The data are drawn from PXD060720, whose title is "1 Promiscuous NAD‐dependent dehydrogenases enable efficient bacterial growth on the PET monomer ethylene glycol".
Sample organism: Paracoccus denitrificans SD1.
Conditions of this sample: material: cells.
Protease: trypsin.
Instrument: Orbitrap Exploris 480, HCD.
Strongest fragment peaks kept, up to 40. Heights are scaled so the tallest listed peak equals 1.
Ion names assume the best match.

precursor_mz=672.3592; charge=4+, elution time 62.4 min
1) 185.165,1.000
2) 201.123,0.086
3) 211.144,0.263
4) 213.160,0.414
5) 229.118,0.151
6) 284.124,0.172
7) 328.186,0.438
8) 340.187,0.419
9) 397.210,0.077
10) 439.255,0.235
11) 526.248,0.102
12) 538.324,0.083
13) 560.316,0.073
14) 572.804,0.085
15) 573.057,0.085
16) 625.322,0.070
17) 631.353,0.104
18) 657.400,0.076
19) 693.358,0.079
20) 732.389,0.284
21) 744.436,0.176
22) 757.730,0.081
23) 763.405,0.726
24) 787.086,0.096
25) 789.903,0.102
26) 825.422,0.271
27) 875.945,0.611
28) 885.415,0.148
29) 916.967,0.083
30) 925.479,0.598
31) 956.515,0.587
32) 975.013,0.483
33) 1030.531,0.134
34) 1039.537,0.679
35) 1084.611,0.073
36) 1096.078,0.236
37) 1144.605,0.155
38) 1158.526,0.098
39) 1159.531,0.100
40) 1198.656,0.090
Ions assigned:
y5: 560.316
y6 +A: 631.353
y7 +I: 744.436
y9 +PD: 956.515
y10 +K: 1084.611
y11 +N: 1198.656
y13(2+) +HQ: 732.389
y14(2+) +D: 789.903
y15(2+) +A: 825.422
y16(2+) +T: 875.945
y17(2+) +V: 925.479
y18(2+) +V: 975.013
y19(2+) +E: 1039.537
y19(3+): 693.358
y20(2+) +I: 1096.078
y21(2+) +P: 1144.605
y21(3+): 763.405
y22(3+) +A: 787.086
b2 +VL: 213.160
b3 +D: 328.186
y17-NH3(2+): 916.967
y19-H2O(2+): 1030.531
a2: 185.165
int. VT: 201.123
int. PI: 211.144
int. LD: 229.118
int. DAP: 284.124
int. PIE: 340.187
int. LDAP: 397.210
int. PIEV: 439.255
int. PIEVV: 538.324
Peptide candidates:
#1 VLDAPIEVVTADHQNKPDIASNIAR	0.99
Formula: C116H192N34O39; Theoretical neutral mass: 2685.4086 Da; Precursor mass error: -0.3 ppm; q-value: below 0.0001; Protein match: Amino acid/amide ABC transporter substrate-binding protein, HAAT family (Pden_1717, A1B2S0); Organism: Paracoccus denitrificans